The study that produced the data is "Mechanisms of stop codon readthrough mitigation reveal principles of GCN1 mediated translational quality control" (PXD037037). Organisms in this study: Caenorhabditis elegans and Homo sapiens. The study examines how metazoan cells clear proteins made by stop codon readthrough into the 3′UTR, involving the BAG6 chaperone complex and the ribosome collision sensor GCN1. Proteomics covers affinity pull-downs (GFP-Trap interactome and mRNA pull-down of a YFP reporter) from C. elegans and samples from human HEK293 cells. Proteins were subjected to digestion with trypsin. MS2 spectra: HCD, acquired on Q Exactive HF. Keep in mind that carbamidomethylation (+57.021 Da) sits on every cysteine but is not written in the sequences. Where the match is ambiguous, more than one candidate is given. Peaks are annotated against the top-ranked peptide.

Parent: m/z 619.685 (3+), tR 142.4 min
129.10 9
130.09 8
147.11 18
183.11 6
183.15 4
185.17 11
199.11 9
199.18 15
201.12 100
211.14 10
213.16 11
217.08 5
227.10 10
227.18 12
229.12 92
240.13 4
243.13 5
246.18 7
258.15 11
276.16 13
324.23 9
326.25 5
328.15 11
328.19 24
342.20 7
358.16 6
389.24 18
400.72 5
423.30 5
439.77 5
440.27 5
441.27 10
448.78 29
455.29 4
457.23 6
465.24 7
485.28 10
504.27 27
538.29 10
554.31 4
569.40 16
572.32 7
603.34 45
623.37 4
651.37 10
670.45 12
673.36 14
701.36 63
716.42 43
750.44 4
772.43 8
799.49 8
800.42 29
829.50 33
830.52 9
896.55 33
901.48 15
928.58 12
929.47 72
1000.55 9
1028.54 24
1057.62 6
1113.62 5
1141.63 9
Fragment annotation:
| m/z | ion |
|---|---|
| 147.11 | y1 +K |
| 276.16 | y2 +E |
| 389.24 | y3 +L |
| 504.27 | y4 +D |
| 603.34 | y5 +V |
| 716.42 | y6 +I |
| 829.50 | y7 +L |
| 928.58 | y8 +V |
| 1057.62 | y9 +E |
| 485.28 | b4 |
| 572.32 | b5 +S |
| 701.36 | b6 +E |
| 800.42 | b7 +V |
| 400.72 | b7^2 |
| 929.47 | b8 +E |
| 465.24 | b8^2 |
| 1028.54 | b9 +V |
| 1141.63 | b10 +L |
| 129.10 | y1-H2O |
| 130.09 | y1-NH3 |
| 258.15 | y2-H2O |
| 554.31 | b5-H2O |
| 673.36 | a6 |
| 772.43 | a7 |
| 901.48 | a8 |
| 1000.55 | a9 |
| 1113.62 | a10 |
| 185.17 | VL-CO internal |
| 199.18 | LI-CO internal |
| 201.12 | EV-CO internal |
| 213.16 | VL internal |
| 217.08 | SE internal |
| 227.18 | LI internal |
| 229.12 | EV internal |
| 243.13 | LE internal |
| 326.25 | VLI internal |
| 328.19 | VEV internal |
| 342.20 | EVL internal |
| 358.16 | EVE internal |
| 441.27 | VEVL internal |
| 455.29 | EVLI internal |
| 457.23 | EVEV internal |
First choice: SRLQSEVEVLIVDLEK - 99%
Formula: C81H141N21O28
Theoretical neutral mass: 1856.0255 Da
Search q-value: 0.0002
Protein's organism: Caenorhabditis elegans
Observed mass: 1856.033 Da